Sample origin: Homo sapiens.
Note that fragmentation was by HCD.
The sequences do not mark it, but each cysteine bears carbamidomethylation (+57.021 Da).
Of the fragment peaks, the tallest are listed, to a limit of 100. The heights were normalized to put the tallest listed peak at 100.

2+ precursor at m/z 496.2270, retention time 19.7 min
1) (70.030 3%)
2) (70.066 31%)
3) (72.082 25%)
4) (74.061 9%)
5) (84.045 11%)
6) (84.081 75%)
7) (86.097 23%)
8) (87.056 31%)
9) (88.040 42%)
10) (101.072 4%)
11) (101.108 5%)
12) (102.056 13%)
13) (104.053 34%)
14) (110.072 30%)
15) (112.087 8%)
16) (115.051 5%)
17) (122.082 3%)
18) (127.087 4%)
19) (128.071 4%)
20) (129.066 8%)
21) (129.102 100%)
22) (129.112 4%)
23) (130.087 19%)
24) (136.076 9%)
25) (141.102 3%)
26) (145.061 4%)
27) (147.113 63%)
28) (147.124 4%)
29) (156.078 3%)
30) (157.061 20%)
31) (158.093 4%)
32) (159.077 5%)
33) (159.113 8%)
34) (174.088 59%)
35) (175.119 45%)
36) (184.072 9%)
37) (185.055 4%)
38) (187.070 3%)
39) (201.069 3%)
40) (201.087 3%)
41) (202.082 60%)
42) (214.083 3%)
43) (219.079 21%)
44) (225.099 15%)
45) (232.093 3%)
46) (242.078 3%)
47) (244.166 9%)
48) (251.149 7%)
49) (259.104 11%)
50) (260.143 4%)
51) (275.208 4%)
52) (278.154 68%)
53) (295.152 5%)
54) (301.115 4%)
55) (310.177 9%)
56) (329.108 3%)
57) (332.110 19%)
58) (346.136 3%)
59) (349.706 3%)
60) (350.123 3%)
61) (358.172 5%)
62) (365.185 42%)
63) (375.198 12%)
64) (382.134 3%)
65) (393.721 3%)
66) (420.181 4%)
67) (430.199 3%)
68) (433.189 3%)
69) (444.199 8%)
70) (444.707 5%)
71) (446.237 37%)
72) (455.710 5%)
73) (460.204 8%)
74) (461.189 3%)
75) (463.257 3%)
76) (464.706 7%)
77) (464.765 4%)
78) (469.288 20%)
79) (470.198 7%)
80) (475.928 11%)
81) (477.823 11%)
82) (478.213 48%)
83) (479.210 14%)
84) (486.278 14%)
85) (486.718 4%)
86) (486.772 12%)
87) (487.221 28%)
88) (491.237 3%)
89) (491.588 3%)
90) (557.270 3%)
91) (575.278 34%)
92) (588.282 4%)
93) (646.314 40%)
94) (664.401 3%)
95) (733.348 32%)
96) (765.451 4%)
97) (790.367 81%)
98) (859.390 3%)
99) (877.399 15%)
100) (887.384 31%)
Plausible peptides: {"NSGSAEAAER": 0.99}
Modifications: none
Theoretical neutral mass: 990.4367 Da
Mass error: +2.8 ppm
Bonds covered: 8 of 9
Source protein: DnaJ homolog subfamily C member 30, mitochondrial (DNAJC30, Q96LL9)
Protein positions: 81-90
Species: Homo sapiens
Neutral mass: 990.439 Da
Matched peaks: 84.045 -> imm E-18, 87.056 -> a1, 102.056 -> imm E, 112.087 -> imm R-17, 129.112 -> imm R, 158.093 -> y1-17, 174.088 -> a2, 175.119 -> y1, 184.072 -> b2-18, 185.055 -> b2-17, 202.082 -> b2, 214.083 -> internal SGS-18, 232.093 -> internal SGS, 242.078 -> b3-17, 259.104 -> b3, 329.108 -> b4-17, 346.136 -> b4, 358.172 -> y3-17, 375.198 -> y3, 430.199 -> y9-18^2+, 446.237 -> y4, 487.221 -> p-18^2+, 557.270 -> y5-18, 575.278 -> y5, 646.314 -> y6, 733.348 -> y7, 790.367 -> y8, 859.390 -> y9-18, 877.399 -> y9